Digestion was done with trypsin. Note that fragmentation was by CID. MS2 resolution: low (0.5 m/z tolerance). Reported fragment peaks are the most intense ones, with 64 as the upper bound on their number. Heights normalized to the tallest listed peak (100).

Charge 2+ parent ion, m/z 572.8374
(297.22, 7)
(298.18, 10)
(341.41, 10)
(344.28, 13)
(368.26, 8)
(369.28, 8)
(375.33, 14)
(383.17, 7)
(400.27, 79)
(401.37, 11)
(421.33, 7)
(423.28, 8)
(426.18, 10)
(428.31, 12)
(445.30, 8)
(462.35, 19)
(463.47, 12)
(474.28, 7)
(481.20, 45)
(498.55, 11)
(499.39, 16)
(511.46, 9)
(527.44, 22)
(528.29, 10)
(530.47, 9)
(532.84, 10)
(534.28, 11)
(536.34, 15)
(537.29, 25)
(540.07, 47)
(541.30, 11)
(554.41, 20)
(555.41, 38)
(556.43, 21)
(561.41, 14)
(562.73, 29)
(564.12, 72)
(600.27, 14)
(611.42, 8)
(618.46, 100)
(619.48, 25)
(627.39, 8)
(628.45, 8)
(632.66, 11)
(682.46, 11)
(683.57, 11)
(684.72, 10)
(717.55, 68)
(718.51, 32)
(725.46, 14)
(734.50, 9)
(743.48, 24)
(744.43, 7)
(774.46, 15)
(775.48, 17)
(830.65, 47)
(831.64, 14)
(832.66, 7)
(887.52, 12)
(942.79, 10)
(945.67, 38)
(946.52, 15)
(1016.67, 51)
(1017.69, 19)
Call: KADIVGVSSLR
Estimated confidence: 0.99
Precursor error: -0.8 ppm | Matched intensity: 46% | Cleavages seen: 8 of 10 | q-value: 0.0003 | Observed mass: 1143.660 Da
Fragment ions: 375.33 = y3; 462.35 = y4; 561.41 = y5; 618.46 = y6; 717.55 = y7; 830.65 = y8; 945.67 = y9; 1016.67 = y10; 428.31 = b4; 527.44 = b5; 445.30 = y4-NH3; 297.22 = b3-H2O; 298.18 = b3-NH3; 564.12 = p-H2O^2+; 528.29 = b5 13C; 619.48 = y6 13C; 718.51 = y7 13C; 831.64 = y8 13C; 946.52 = y9 13C; 1017.69 = y10 13C